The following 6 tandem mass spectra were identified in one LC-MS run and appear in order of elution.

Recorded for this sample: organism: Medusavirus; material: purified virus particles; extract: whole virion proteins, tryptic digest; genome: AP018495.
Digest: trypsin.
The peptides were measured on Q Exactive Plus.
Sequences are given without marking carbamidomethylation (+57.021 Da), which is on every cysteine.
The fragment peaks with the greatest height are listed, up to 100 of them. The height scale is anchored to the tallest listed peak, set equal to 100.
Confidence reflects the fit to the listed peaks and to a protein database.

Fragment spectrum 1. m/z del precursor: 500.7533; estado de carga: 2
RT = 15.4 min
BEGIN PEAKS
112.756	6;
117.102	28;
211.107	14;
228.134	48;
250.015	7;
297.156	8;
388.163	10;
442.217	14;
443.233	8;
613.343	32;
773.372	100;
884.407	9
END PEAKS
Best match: VQCLGGPNR (confidence 90%)
Modifications: only the fixed ones
Matched intensity: 78%
Annotation: 211.107 is b2-17, 228.134 is b2, 388.163 is b3, 443.233 is y4, 613.343 is y6, 773.372 is y7, 884.407 is y8-17

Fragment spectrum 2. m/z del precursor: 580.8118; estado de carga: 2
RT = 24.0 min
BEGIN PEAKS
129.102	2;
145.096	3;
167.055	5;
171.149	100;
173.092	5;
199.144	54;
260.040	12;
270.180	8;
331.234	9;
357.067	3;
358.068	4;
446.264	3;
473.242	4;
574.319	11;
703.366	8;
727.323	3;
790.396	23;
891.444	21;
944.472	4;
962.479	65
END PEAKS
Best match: VVATSEGADLAK (confidence 99%)
Modifications: none
Matched intensity: 91%
Annotation: 129.102 is y1-18, 145.096 is int(AT-28), 171.149 is a2, 173.092 is int(AT), 199.144 is b2, 270.180 is b3, 331.234 is y3, 446.264 is y4, 574.319 is y6, 703.366 is y7, 790.396 is y8, 891.444 is y9, 944.472 is y10-18, 962.479 is y10

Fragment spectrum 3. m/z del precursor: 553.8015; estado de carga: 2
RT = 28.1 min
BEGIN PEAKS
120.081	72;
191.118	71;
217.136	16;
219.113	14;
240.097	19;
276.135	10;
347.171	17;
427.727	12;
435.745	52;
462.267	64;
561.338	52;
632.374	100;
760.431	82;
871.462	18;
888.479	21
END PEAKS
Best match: AFQQAVSTVR (confidence 99%)
Modifications: none
Matched intensity: 89%
Annotation: 120.081 is imm. F, 191.118 is a2, 219.113 is b2, 276.135 is int(FQ), 347.171 is b3, 435.745 is y8-18^2, 462.267 is y4, 561.338 is y5, 632.374 is y6, 760.431 is y7, 871.462 is y8-17

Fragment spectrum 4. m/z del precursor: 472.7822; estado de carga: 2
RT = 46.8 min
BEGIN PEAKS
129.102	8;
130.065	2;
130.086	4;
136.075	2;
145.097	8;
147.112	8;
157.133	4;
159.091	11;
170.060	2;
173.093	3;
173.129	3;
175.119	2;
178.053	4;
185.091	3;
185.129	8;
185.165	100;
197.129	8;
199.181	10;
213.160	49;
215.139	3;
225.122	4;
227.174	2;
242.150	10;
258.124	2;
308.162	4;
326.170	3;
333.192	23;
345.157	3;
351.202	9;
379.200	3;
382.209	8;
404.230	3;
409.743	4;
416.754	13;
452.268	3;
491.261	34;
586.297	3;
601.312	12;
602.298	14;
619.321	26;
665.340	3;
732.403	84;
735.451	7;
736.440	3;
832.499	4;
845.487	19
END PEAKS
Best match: VLLQSAWK (confidence 99%)
Modifications: none
Matched intensity: 78%
Annotation: 129.102 is y1-18, 130.086 is y1-17, 147.112 is y1, 159.091 is imm. W, 185.165 is a2, 199.181 is int(LL-28), 213.160 is b2, 227.174 is int(LL), 242.150 is int(LQ), 258.124 is int(AW), 333.192 is y2, 345.157 is int(SAW), 404.230 is y3, 491.261 is y4, 601.312 is y5-18, 602.298 is y5-17, 619.321 is y5, 732.403 is y6, 845.487 is y7

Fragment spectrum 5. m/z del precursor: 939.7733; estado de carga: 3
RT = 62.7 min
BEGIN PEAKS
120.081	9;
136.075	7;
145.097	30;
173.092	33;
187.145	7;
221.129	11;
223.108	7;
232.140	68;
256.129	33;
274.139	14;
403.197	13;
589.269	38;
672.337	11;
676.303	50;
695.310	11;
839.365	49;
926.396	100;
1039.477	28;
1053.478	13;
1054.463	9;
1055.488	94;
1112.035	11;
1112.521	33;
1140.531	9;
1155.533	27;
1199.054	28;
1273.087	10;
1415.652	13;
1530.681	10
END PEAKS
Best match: TATFSSLPNRPDDAGFTLSYSGGQDGR (confidence 99%)
Modifications: none
Matched intensity: 87%
Annotation: 120.081 is imm. F, 136.075 is imm. Y, 145.097 is a2, 173.092 is b2, 232.140 is y2, 256.129 is b3-18, 274.139 is b3, 403.197 is b4-18, 589.269 is y6, 676.303 is y7, 695.310 is int(PNRPDD), 839.365 is y8, 926.396 is y9, 1039.477 is y10, 1055.488 is y20^2, 1112.035 is y21^2, 1140.531 is y11, 1155.533 is y22^2, 1199.054 is y23^2, 1415.652 is y14, 1530.681 is y15

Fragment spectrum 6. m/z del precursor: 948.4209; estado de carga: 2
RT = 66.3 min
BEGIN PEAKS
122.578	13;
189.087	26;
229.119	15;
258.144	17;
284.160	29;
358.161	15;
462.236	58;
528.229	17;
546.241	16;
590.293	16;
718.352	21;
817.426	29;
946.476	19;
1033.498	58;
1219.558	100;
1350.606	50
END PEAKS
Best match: STLDEMGESEVQQWEK (confidence 99%)
Modifications: none
Matched intensity: 97%
Annotation: 189.087 is b2, 229.119 is int(LD), 258.144 is y2-18, 284.160 is b3-18, 358.161 is int(LDE), 462.236 is y3, 528.229 is b5-18, 546.241 is b5, 590.293 is y4, 718.352 is y5, 817.426 is y6, 946.476 is y7, 1033.498 is y8, 1219.558 is y10, 1350.606 is y11